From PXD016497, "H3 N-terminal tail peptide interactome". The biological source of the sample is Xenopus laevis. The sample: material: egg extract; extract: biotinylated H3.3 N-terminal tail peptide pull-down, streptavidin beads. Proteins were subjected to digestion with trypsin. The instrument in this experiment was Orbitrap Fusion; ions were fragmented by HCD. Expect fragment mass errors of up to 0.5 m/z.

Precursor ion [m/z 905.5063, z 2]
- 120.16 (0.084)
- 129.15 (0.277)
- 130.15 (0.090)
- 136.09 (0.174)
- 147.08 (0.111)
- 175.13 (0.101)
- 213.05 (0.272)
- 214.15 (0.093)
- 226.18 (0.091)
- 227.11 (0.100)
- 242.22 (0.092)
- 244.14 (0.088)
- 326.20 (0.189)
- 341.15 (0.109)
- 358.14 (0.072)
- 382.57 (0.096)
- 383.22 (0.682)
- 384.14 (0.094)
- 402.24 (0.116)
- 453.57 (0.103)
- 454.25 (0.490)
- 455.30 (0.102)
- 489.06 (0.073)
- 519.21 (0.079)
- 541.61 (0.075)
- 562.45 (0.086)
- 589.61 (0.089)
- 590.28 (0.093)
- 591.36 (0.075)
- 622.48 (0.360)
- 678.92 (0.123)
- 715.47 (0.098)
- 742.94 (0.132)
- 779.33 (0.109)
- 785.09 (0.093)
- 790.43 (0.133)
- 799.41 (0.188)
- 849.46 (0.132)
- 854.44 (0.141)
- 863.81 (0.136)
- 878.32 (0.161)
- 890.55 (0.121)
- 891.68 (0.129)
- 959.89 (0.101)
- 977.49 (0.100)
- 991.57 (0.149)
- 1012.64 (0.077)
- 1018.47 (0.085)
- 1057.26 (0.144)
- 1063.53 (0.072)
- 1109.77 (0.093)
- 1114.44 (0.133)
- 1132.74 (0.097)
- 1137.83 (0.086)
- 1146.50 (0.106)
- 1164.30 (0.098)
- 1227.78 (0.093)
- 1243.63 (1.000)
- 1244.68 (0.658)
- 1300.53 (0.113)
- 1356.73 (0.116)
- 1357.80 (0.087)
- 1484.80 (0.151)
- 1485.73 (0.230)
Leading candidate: [Acetyl]-AVIGALPKEVAEAVSASR
Posterior probability: 0.99
Alternatives: none
Precursor mass error: -0.9 ppm; Intensity explained: 55%; Bond coverage: 11 of 17; Neutral mass: 1808.998 Da
Explained peaks: [(175.13, "y1 +R"), (519.21, "y5"), (590.28, "y6 +A"), (790.43, "y8 +AE"), (1018.47, "y10 +EV"), (1146.50, "y11 +K"), (1243.63, "y12 +P"), (622.48, "y12(2+)"), (1356.73, "y13 +L"), (678.92, "y13(2+)"), (1484.80, "y15 +GA"), (742.94, "y15(2+)"), (799.41, "y16(2+) +I"), (213.05, "b2 +[Acetyl]-AV"), (326.20, "b3 +I"), (383.22, "b4 +G"), (454.25, "b5 +A"), (244.14, "y2-H2O"), (402.24, "y4-H2O"), (1063.53, "a11"), (384.14, "b4 M+1"), (455.30, "b5 M+1"), (1244.68, "y12 M+1"), (1357.80, "y13 M+1")]